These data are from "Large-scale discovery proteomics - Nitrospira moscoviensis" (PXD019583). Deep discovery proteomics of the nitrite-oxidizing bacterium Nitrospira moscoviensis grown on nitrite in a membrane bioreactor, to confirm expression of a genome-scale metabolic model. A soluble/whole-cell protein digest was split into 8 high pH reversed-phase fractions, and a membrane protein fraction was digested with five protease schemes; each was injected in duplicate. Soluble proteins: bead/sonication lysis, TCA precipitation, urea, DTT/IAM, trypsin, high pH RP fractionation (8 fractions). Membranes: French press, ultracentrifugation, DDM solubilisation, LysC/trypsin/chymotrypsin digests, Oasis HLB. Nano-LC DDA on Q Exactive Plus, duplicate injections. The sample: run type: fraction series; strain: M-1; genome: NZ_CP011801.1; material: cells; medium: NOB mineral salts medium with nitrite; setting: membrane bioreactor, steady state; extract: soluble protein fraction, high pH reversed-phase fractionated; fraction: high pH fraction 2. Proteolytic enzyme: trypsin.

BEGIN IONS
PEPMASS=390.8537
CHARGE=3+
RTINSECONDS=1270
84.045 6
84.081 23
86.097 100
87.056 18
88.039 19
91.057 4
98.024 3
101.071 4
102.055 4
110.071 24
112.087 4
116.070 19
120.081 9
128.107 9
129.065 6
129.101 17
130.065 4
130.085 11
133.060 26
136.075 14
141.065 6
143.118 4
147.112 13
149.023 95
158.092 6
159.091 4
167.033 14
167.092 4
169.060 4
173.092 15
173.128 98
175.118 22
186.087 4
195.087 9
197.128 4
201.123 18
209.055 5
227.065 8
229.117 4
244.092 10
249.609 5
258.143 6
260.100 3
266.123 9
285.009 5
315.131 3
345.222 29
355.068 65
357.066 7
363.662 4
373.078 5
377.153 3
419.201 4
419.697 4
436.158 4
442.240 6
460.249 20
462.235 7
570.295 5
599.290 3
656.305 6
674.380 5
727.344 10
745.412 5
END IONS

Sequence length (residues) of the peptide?
It has 10 residues.

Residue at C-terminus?
That is lysine (K).

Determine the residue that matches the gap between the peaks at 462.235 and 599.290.
The residue matching the gap of 137.055 is histidine (H), residue mass 137.059.

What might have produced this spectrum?
SIDQAGHWEK
Est. probability: 99%
Next best: nothing close

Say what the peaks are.
Imm-E-H2O 84.045
Imm-K-NH3 84.081
Imm-L/I 86.097
Imm-D 88.039
Imm-Q 101.071
Imm-E 102.055
Imm-H 110.071
y(1)-H2O 129.101
y(1)-NH3 130.085
y(1) 147.112
Imm-W 159.091
a(2) 173.128
b(2) 201.123
y(2)-H2O 258.143
int. AGH 266.123
int. DQA 315.131
y(7)-H2O++ 419.201
y(7)-NH3++ 419.697
y(3) 462.235
y(4) 599.290
y(5) 656.305
y(6) 727.344

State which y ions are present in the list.
y1, y3, y4, y5 and y6.